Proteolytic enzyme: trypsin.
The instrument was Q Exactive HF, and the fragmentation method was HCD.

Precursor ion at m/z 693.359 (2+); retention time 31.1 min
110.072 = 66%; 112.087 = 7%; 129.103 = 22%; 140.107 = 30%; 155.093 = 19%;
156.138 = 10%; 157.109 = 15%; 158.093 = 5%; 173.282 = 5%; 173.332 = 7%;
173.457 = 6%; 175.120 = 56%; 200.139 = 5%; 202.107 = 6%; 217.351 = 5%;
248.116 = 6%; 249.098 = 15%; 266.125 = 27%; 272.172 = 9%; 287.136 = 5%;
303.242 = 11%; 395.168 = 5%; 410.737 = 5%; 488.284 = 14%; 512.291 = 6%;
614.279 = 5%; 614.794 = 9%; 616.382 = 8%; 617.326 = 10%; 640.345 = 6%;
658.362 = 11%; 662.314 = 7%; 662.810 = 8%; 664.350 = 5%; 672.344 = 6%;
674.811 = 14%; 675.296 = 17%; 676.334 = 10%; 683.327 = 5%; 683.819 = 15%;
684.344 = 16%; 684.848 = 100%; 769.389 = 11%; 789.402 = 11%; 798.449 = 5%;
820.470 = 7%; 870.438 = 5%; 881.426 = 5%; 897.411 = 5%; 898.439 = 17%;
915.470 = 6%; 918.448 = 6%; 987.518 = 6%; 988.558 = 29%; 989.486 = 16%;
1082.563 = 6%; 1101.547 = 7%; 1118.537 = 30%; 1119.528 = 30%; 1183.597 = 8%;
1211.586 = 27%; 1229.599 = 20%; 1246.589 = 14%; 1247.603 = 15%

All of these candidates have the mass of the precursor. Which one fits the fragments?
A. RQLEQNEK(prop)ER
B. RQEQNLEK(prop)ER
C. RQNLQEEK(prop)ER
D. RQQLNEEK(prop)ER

RQNLQEEK(prop)ER, choice C. Matches (b and y ions) = 9 for A, 9 for B, 12 for C and 10 for D.

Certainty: 90%
Peak assignments: y1 (175.120) | y3 (488.284) | y4 (617.326) | y7 (987.518) | y8 (1101.547) | y9 (1229.599) | b4 (512.291) | b5 (640.345) | b6 (769.389) | b7 (898.439) | b8 (1082.563) | b9 (1211.586) | y1-H2O (157.109) | y1-NH3 (158.093) | y2-NH3 (287.136) | b7-NH3 (881.426) | a7 (870.438) | a9 (1183.597) | precursor-H2O++ (684.344) | precursor-NH3++ (684.848) | immonium R-NH3 (112.087)